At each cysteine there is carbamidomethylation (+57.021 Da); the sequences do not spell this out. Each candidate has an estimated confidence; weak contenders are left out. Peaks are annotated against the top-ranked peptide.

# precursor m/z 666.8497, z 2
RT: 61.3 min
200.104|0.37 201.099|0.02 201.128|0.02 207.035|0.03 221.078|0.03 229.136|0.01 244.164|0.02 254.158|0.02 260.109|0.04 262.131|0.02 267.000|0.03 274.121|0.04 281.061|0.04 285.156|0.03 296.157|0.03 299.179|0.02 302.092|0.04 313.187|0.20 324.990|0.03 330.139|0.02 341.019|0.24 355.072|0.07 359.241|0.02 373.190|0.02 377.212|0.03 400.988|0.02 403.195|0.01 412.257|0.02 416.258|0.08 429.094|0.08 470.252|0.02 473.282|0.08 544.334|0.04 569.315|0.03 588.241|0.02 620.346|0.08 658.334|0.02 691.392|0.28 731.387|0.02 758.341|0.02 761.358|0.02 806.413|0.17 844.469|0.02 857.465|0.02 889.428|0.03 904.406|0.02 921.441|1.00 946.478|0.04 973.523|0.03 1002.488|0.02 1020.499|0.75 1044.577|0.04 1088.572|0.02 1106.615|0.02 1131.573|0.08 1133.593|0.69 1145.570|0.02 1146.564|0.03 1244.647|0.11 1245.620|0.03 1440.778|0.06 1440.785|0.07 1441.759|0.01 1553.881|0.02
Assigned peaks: 200.104 = b2; 296.157 = b3-NH3; 313.187 = b3; 359.241 = y3; 412.257 = b4; 473.282 = y4; 620.346 = y5; 658.334 = precursor-NH3(2+); 691.392 = y6; 806.413 = y7; 904.406 = y8-NH3; 921.441 = y8; 1002.488 = y9-H2O; 1020.499 = y9; 1133.593 = y10; 1244.647 = y11-NH3
Possible identities:
#1 AQLVDDAFNLAR: 80%
#2 AQIVDDAFNLAR: 20%
Mass alone cannot separate the I and L versions.

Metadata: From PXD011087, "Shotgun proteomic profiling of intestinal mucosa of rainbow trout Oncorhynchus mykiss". Taxon: Oncorhynchus mykiss. Proteins were digested with trypsin. The mass spectrometer used for acquisition was TripleTOF 5600.